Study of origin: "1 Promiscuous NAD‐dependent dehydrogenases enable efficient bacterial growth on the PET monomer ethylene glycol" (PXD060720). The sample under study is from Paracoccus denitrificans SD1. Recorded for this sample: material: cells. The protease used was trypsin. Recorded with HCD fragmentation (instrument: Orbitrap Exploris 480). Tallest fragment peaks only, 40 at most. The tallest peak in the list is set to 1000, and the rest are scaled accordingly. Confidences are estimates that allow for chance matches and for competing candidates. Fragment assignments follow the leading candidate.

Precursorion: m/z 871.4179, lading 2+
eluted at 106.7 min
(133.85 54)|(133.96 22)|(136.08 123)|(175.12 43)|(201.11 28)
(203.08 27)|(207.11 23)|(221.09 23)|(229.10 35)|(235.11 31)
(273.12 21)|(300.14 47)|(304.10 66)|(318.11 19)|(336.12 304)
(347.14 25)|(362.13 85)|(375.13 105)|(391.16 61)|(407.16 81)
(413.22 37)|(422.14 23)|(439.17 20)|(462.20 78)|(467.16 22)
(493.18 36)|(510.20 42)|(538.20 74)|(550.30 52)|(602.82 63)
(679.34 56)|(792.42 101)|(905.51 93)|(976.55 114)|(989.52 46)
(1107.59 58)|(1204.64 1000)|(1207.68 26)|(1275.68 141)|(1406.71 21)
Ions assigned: 136.08 -> imm Y | 175.12 -> y_1 | 201.11 -> internal PM-CO | 203.08 -> b_2-H2O | 221.09 -> b_2 | 229.10 -> internal PM | 300.14 -> internal MAP | 304.10 -> internal GDM | 318.11 -> b_3-H2O | 336.12 -> b_3 | 375.13 -> internal GDMA | 413.22 -> internal PMAI | 439.17 -> a_4 | 467.16 -> b_4 | 510.20 -> a_5 | 538.20 -> b_5 | 550.30 -> y_4 | 602.82 -> y_10²⁺ | 679.34 -> y_5 | 792.42 -> y_6 | 905.51 -> y_7 | 976.55 -> y_8 | 1107.59 -> y_9 | 1204.64 -> y_10 | 1275.68 -> y_11 | 1406.71 -> y_12
Interpretation: YGDMAPMAIIEFVER (99%)
Mods: none
Theoretical neutral mass: 1740.8215 Da
Precursor mass error: -0.2 ppm
Intensity explained: 82%
Cleavages seen: 11 of 14
Source protein: Large ribosomal subunit protein bL17 (rplQ, A1B053)
Organism: Paracoccus denitrificans
Measured neutral mass: 1740.821 Da
Stretches of unproven order: Y1-G2, F12-E14